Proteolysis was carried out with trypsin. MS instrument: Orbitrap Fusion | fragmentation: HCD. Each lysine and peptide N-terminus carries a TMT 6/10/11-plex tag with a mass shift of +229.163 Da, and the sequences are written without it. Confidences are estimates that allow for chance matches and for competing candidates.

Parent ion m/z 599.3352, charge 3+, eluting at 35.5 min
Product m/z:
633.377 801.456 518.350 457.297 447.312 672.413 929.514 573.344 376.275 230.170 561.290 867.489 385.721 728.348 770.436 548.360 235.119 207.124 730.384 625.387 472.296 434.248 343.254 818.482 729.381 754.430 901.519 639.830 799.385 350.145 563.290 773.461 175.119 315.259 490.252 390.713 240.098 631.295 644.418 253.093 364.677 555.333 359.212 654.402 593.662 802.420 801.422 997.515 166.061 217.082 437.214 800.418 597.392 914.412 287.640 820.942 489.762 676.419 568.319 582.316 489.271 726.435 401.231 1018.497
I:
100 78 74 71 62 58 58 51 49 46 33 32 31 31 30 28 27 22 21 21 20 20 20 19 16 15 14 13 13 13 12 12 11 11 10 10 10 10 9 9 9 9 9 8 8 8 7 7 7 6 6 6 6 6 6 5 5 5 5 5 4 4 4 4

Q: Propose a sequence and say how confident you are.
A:
  IETVEQPHDAAK: 99%

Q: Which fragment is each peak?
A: 207.124 (PH-CO internal); 230.170 (whole tag); 235.119 (PH internal); 253.093 (HD internal); 315.259 (a1); 343.254 (b1); 350.145 (PHD internal); 376.275 (y1); 385.721 (y5 2+); 434.248 (y6 2+); 447.312 (y2); 472.296 (b2); 489.271 (y7-H2O 2+); 489.762 (y7-NH3 2+); 518.350 (y3); 555.333 (b3-H2O); 573.344 (b3); 582.316 (b8 2+); 593.662 (parent-NH3 3+); 633.377 (y4); 639.830 (b9 2+); 644.418 (a4); 654.402 (b4-H2O); 672.413 (b4); 770.436 (y5); 773.461 (a5); 801.456 (b5); 867.489 (y6); 901.519 (a6); 929.514 (b6)
Further peaks fit a co-eluting peptide: EMAPAATDTQTAK, 3+, precursor 598.32. Ions: 490.252 (b2); 548.360 (y3); 561.290 (b3); 676.419 (y4); 729.381 (b5); 800.418 (b6)